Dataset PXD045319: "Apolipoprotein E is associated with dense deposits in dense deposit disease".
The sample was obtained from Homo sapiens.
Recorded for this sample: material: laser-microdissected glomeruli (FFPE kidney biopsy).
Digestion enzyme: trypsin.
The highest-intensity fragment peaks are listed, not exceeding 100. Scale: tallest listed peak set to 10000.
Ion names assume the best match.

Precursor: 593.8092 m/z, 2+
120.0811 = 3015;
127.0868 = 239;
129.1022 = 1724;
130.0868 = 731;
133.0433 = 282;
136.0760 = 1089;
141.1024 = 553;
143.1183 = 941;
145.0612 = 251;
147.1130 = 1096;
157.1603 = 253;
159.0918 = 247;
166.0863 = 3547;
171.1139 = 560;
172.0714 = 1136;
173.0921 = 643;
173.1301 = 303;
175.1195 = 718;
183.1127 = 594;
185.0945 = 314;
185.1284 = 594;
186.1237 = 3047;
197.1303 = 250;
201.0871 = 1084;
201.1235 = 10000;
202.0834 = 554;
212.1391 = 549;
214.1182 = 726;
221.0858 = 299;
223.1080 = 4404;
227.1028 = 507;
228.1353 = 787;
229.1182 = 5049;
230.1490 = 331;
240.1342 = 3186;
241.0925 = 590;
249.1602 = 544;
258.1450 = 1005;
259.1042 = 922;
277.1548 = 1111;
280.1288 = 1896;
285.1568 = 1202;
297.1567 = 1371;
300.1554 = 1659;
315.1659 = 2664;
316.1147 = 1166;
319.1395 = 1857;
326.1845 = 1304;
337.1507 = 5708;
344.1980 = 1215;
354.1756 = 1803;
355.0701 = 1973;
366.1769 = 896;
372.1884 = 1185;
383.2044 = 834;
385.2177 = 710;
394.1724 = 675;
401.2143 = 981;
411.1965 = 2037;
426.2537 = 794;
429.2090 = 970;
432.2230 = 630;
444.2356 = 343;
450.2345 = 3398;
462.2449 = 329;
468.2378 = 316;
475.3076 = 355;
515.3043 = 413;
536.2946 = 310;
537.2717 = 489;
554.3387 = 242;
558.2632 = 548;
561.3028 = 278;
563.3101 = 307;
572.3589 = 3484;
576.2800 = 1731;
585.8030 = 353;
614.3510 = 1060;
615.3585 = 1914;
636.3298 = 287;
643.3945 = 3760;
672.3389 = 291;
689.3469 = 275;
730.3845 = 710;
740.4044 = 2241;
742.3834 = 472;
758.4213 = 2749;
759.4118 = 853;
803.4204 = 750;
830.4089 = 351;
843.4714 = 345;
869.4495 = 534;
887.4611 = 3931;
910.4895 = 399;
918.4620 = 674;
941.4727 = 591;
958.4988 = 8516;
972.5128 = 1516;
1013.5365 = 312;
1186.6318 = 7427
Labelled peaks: a(2) = 201.1235 | y(8) = 958.4988 | b(2) = 229.1182 | y(7) = 887.4611 | y(5) = 643.3945 | y(4) = 572.3589 | y(6) = 758.4213 | y(6)-18 = 740.4044 | y(1)-18 = 129.1022 | b(3) = 300.1554 | AED internal = 316.1147 | y(1) = 147.1130 | PWK[Methyl] internal = 426.2537 | y(1)-17 = 130.0868 | y(8)-17 = 941.4727 | y(7)-18 = 869.4495 | y(3) = 475.3076 | y(7)^2 = 444.2356 | y(9)^2 = 536.2946 | immonium W = 159.0918
Top candidate: DLAEDAPWK[Methyl]K (fairly high, 90%)
Monoisotopic mass: 1185.6030 Da | Share of listed intensity explained: 35% | Backbone bonds with an ion: 8 of 9